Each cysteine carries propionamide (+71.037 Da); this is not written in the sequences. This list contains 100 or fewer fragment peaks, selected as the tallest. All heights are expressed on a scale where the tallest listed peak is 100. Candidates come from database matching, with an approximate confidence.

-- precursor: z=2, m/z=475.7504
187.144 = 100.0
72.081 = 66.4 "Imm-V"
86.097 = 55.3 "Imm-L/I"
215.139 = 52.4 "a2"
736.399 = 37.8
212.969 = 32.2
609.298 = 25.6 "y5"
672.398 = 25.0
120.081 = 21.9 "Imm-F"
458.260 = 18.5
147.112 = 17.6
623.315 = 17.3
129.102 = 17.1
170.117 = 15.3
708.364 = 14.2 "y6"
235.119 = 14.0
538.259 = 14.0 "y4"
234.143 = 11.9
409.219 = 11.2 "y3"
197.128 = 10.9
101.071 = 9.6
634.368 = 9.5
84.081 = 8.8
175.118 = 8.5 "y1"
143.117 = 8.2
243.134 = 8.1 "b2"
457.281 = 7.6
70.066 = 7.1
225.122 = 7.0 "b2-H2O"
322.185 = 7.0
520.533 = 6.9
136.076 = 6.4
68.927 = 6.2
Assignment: ELVAEFSR, 99%
Modified residues: none; Formula: C42H67N11O14; Calculated mass: 949.4869 Da; Mass error: -0.7 ppm; Observed mass: 949.486 Da; Order not fixed by the main ion series: E1-L2, F6-S7

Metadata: The sample was sourced from Bos taurus. Sample details: strain: German Holstein; material: kidney cortex and medulla; medium: total mixed ration, 15% crude protein. For digestion, trypsin was used. The spectra were recorded on Q Exactive HF.